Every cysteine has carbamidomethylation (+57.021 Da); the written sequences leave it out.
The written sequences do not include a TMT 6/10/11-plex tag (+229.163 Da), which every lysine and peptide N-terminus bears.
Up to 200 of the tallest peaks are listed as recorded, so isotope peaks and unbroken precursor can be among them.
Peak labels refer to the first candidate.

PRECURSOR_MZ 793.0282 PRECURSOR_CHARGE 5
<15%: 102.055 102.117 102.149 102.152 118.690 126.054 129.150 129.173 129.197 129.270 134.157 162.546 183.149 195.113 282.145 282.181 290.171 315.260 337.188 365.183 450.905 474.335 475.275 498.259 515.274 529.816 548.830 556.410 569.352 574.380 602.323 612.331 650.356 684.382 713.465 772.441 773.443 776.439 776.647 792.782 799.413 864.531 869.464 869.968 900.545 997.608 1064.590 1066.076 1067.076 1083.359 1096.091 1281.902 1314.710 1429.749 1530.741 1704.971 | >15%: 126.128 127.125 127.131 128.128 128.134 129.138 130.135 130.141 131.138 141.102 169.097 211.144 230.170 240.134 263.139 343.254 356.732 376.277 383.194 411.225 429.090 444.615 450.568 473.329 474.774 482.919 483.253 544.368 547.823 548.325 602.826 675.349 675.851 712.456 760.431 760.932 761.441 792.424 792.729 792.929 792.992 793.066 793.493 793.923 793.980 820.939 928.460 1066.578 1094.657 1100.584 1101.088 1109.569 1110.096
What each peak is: 376.277 y1 +K, 473.329 y2 +P, 544.368 y3 +A, 712.456 y5 +PA, 356.732 y5++, 900.545 y7 +ST, 997.608 y8 +P, 1094.657 y9 +P, 547.823 y9++, 343.254 b1 +L, 569.352 b3 +PE, 684.382 b4 +D, 799.413 b5 +D, 928.460 b6 +E, 675.349 b10++, 820.939 b13++ +PPP, 869.464 b14++ +P, 1066.076 b19++, 1109.569 b20++ +S, 1314.710 b24++, 1429.749 b11-NH3, 1100.584 b20-H2O++, 315.260 a1, 240.134 internal PAA, 282.145 internal PPS, 282.181 internal PLA, 337.188 internal PAAP, 383.194 internal PPST, 411.225 internal PLAE, 102.055 imm(E), 230.170 cleaved tag, 126.128 tag reporter, 127.125 tag reporter, 127.131 tag reporter, 128.128 tag reporter, 128.134 tag reporter, 129.138 tag reporter, 130.135 tag reporter, 130.141 tag reporter, 131.138 tag reporter, 474.335 y2 isotope, 548.325 y9++ isotope, 548.830 y9++ 2nd isotope, 675.851 b10++ isotope, 713.465 y5 isotope, 869.968 b14++ isotope, 1066.578 b19++ isotope, 1067.076 b19++ 2nd isotope, 1101.088 b20-H2O++ isotope
Rank 1: LPEDDEPPARPPPPPPAGASPLAEPAAPPSTPAAPK
Match probability: 90%
Modifications: only the fixed ones | Theoretical neutral mass: 3960.1039 Da | Error: +0.2 ppm | Matched intensity: 48% | Backbone bonds with an ion: 18 of 35 | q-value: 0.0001 | From protein: Reticulon-4 (Rtn4, Q9JK11) | Precursor neutral mass: 3960.105 Da

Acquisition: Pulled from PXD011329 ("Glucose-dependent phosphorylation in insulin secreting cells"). The sample was obtained from Rattus norvegicus. Recorded for this sample: strain: INS-1E; material: cell lysate; medium: Krebs-Ringer bicarbonate HEPES buffer; multiplexed conditions: high glucose 16.7 mM and low glucose 2.5 mM at 5, 30 and 60 min. The proteins were cleaved with trypsin. Run on LTQ Orbitrap Elite.